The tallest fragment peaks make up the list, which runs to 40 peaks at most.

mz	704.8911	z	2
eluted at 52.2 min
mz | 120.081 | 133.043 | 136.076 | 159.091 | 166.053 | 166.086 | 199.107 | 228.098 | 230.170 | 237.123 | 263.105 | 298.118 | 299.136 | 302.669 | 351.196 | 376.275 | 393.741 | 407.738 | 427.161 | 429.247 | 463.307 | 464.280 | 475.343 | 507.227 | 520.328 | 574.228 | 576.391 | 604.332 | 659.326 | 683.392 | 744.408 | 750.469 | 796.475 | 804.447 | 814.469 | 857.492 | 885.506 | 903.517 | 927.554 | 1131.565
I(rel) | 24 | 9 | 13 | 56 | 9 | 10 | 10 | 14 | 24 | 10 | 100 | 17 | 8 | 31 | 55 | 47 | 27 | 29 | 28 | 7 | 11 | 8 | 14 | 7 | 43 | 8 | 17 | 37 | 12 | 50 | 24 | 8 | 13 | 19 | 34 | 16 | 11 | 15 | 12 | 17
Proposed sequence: (+229.16)-M(+15.99)INPLISGTAF [high, 85%]
PTMs: a TMT 6/10/11-plex tag on the N-terminus and oxidation on M1
Formula: C61[13C]4H106N13[15N]O18S
Theoretical neutral mass: 1407.7635 Da
Mass error: +3.0 ppm
Intensity explained: 18%
Bond coverage: 5 of 10
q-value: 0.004
Taxon: Oceanidesulfovibrio marinus
Neutral mass: 1407.768 Da
Order not fixed by the main ion series: M1-N3, P4-L5, S7-T9
Peak identities:
| m/z | ion |
|---|---|
| 120.081 | imm F |
| 166.086 | y_1 |
| 230.170 | intact tag |
| 237.123 | y_2 |
| 604.332 | b_3 |
| 750.469 | b_5-CH4SO |
| 814.469 | b_5 |
| 927.554 | b_6 |

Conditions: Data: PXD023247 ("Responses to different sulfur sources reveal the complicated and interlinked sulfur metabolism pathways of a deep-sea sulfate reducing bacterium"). Sample source (organism): Oceanidesulfovibrio marinus. Experimental condition: run type: fraction series; strain: CS1; material: cells. The digestion used trypsin. The instrument was Q Exactive Plus, and the fragmentation method was HCD.